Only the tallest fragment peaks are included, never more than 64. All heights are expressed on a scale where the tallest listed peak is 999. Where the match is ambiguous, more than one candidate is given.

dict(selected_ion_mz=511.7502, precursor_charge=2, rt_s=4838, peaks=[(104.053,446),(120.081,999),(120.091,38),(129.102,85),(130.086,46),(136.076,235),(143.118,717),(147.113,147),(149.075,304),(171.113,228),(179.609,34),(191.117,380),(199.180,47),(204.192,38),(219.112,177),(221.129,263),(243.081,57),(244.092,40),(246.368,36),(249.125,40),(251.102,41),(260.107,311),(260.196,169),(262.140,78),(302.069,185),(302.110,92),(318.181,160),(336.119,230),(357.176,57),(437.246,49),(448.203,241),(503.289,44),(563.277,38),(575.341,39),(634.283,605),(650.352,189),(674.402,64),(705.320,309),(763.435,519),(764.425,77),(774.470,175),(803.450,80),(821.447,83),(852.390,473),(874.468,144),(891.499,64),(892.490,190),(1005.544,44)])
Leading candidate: GIFAWGEDK (secure)
Explained intensity: 51%; Backbone bonds with an ion: 6 of 8; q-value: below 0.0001; Measured neutral mass: 1021.486 Da; Residues whose order the peaks leave open: G1-I2, G6-E7
Identified fragments: 147.113 -> y1, 262.140 -> y2, 448.203 -> y4, 634.283 -> y5, 705.320 -> y6, 852.390 -> y7, 171.113 -> b2, 318.181 -> b3, 129.102 -> y1-H2O, 130.086 -> y1-NH3, 143.118 -> a2, 191.117 -> internal FA-CO, 219.112 -> internal FA, 120.081 -> immonium F

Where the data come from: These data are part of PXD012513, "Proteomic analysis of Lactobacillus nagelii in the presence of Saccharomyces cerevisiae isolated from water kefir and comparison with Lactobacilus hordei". Cultures TCA-precipitated, acetone washed, urea lysis with glass-bead disruption, DTT reduction, chloroacetamide alkylation, trypsin digestion, C18 desalting; nanoLC C18 120 min gradient on Q Exactive HF, data-dependent HCD, label-free. The sample: organism: Liquorilactobacillus hordei; strain: TMW 1.1822; material: whole culture cells; treatment: none (single culture); time: 10 hour; medium: water kefir medium. Digestion: trypsin. Instrument used: Q Exactive HF. Fragmentation used: HCD.